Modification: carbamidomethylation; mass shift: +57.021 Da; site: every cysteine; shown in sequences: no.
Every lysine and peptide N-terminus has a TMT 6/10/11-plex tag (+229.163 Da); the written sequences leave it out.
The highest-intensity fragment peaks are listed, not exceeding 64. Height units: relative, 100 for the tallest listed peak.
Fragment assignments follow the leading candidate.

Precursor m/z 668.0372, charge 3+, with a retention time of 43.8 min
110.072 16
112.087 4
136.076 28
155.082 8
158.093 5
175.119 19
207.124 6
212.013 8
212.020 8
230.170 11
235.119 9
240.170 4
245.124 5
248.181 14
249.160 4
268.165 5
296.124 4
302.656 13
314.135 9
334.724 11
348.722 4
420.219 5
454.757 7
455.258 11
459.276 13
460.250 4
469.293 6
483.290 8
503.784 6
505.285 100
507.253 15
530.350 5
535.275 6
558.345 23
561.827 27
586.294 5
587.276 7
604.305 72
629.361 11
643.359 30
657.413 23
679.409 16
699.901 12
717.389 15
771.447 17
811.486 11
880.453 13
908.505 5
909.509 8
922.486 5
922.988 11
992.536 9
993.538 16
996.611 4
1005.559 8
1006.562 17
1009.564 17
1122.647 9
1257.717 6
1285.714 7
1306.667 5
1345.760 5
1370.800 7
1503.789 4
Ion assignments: 112.087 immonium R-NH3, 136.076 immonium Y, 158.093 y1-NH3, 175.119 y1, 230.170 intact tag, 245.124 y2-NH3, 296.124 PTD-H2O internal, 302.656 y6 2+, 314.135 PTD internal, 348.722 b4 2+, 420.219 y4, 483.290 b2-NH3, 505.285 b7 2+, 507.253 y5, 561.827 b8 2+, 586.294 y6-H2O, 587.276 y6-NH3, 604.305 y6, 643.359 b9 2+, 679.409 b4-NH3, 699.901 b10 2+, 717.389 y7, 880.453 y8, 992.536 b7-NH3, 993.538 y9, 1009.564 b7, 1122.647 b8, 1257.717 a9, 1285.714 b9, 1306.667 y12
Leading candidate: NRPVPTDLYLPSGTSR
Chance of being right: 99%
PTMs: only the fixed ones | Elemental formula: C85[13C]4H145N24[15N]O27 | Precursor mass error: +2.6 ppm | Matched intensity: 61% | Backbone bonds with an ion: 8 of 15 | Protein match: DUF1400 domain-containing protein (Synpcc7942_0391, Q31R96) | Position in protein: 219-234 | Taxon: Synechococcus elongatus | Residues whose order the peaks leave open: N1-V4, P5-D7, G13-S15
Probable second peptide in the scan: TQVVPGIAPHGGQLIQR, 3+, precursor 667.39. Ions: 459.276 b2, 558.345 b3, 657.413 b4, 771.447 y7, 811.486 b6, 908.505 y8, 1005.559 y9

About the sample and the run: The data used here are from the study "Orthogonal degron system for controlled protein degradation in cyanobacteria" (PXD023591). Biological source: Synechococcus elongatus PCC 7942 = FACHB-805. Experimental condition: strain: PCC 7942; method: TMT labelling, nanoLC-MS/MS Q Exactive HF-X, HCD DDA; mixed conditions: uninduced, 2 h induced, 4 h induced degron system (3 replicates each). Digestion enzyme: trypsin.